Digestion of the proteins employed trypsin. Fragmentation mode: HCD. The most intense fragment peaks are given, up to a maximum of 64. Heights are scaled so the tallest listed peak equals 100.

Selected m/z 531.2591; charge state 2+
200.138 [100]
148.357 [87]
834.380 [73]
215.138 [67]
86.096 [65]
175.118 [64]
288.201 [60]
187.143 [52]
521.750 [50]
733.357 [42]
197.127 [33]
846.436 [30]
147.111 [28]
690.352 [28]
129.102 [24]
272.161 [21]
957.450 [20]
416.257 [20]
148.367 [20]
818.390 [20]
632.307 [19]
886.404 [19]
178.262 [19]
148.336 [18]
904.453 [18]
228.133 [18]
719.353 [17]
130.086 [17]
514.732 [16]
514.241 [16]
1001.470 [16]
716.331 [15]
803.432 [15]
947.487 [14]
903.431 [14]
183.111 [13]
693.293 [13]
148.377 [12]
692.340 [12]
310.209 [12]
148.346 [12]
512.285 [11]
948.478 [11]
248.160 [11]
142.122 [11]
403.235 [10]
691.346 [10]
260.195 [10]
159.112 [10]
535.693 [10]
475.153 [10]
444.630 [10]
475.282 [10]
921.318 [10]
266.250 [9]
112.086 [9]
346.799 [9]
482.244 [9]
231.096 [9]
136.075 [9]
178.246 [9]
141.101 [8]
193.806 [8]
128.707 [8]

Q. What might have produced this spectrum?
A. NIDDENITK
Conf.: 0.99

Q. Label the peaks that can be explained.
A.
86.096,imm L/I
129.102,y1-18
130.086,y1-17
147.111,y1
200.138,a2
228.133,b2
248.160,y2
475.282,y4
719.353,y6
834.380,y7

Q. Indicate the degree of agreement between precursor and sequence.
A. The deviation from the calculated m/z of 531.2591 is 0.0 ppm.